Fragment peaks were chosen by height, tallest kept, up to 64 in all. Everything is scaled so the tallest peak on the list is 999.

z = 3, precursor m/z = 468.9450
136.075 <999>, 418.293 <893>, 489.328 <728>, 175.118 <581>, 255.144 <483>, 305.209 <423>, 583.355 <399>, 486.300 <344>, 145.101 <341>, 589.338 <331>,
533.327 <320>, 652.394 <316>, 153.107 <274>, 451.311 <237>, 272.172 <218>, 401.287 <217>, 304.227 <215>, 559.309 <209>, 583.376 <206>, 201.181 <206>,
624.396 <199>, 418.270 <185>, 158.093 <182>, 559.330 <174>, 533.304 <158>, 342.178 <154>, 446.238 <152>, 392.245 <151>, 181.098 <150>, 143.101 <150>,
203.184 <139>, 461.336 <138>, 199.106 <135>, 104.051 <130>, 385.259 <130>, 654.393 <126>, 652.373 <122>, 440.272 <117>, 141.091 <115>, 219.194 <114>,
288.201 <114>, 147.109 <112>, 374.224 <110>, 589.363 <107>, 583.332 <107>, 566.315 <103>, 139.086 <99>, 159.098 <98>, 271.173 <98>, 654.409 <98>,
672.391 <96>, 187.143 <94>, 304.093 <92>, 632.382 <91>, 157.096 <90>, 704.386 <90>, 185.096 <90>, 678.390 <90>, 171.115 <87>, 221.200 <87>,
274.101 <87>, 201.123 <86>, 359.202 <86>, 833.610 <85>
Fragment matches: 175.12 -> y1 +R | 272.17 -> y2 +P | 385.26 -> y3 +I | 486.30 -> y4 +T | 583.36 -> y5 +P | 654.39 -> y6 +A | 418.29 -> b1 +(+304.21)-L | 489.33 -> b2 +A | 652.39 -> b3 +Y | 158.09 -> y1-NH3 | 255.14 -> y2-NH3 | 461.34 -> a2 | 624.40 -> a3 | 181.10 -> internal PT-H2O | 199.11 -> internal PT | 136.08 -> immonium Y | 305.21 -> tag ion
Peptide: (+304.21)-LAYVAPTIPR
Confidence in the match: very high
Competing matches: none close
Precursor error: -22.2 ppm
Explained intensity: 49%
Backbone bonds with an ion: 9 of 9
Taxon: Felis catus
Order taken from the database: none

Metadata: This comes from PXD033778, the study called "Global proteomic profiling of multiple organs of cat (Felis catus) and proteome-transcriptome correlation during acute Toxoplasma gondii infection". Taxonomy: Felis catus. Conditions of this sample: time: 7 days post-infection. Proteins were cut into peptides with trypsin. Spectra from TripleTOF 5600.